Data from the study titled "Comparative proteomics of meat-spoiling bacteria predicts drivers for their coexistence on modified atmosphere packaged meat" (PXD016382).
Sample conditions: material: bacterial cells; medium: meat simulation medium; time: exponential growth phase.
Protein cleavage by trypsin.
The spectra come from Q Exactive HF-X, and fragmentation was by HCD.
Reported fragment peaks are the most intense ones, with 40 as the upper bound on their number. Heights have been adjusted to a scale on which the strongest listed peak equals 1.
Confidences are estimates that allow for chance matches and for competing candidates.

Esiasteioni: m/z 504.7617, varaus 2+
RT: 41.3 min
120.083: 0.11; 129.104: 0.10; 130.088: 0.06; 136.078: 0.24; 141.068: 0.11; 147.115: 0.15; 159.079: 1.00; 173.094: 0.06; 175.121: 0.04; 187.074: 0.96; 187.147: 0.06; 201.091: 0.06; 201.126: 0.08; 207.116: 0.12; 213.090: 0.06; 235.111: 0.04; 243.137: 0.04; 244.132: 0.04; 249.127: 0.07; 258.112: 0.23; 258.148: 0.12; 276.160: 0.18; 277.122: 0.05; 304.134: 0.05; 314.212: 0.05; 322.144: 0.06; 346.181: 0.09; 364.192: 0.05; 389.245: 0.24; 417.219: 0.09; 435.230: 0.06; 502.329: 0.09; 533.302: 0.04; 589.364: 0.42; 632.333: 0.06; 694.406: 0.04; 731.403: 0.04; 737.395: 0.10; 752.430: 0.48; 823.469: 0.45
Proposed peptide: FEVGEGIEK picked at isotope +1
Match confidence: 80%
Alternatives: none
Observed mass: 1007.509 Da (M+1 peak)
What each peak is:
mz,ion
120.083,Imm-F
129.104,y1-H2O
130.088,y1-NH3
147.115,y1
249.127,a2
258.148,y2-H2O
276.160,y2
277.122,b2
389.245,y3
632.333,y6
731.403,y7